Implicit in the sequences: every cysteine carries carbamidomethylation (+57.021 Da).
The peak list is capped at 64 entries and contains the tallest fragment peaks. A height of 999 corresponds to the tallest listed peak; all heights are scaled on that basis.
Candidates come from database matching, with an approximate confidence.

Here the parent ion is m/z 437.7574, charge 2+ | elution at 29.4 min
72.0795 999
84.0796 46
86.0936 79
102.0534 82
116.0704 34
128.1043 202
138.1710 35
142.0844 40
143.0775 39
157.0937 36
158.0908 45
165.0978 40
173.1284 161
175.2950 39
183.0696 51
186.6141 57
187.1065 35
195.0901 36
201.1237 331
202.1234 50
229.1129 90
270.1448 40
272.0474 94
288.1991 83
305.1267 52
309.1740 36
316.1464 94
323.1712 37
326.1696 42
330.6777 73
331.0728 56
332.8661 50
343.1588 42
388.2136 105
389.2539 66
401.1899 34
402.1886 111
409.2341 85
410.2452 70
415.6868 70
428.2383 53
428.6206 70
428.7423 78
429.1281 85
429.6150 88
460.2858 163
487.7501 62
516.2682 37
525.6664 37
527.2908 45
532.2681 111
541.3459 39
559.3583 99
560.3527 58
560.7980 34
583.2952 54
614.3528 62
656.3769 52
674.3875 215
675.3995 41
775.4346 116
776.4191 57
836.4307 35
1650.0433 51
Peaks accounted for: {"72.08": "immonium V", "86.09": "immonium L/I", "158.09": "y1-NH3", "173.13": "a2", "201.12": "b2", "288.20": "y2", "316.15": "b3", "388.21": "y7++", "389.25": "y3", "428.74": "precursor-H2O++", "460.29": "y4", "541.35": "y5-H2O", "559.36": "y5", "656.38": "y6-H2O", "674.39": "y6", "775.43": "y7"}
Proposed peptide: VTDVATLR
Confidence: 99%
PTMs: none
Elemental formula: C37H67N11O13
Monoisotopic mass: 873.4920 Da
Error: +9.4 ppm
Intensity explained: 49%
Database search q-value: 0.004
From protein: Gas vesicle protein C (gvpC, Q02228)
Position in protein: 133-140
Protein's organism: Haloferax mediterranei
Cleavage: one end was not made by the enzyme

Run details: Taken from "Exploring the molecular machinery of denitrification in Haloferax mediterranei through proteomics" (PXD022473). Sample species: Haloferax mediterranei ATCC 33500. The sample: strain: R-4 (ATCC 33500); material: membrane fraction (detergent micelles); genotype: wild type; treatment: anaerobic with 50 mM nitrate (denitrifying); time: 6 days anaerobic incubation; medium: 20% salt water with 0.5% yeast extract; extract: Triton X-100 solubilised membrane proteins; method: reversed-phase peptide LC, positive ESI QTOF, Auto MS/MS. The protease used was trypsin. Peptides were fragmented with CID.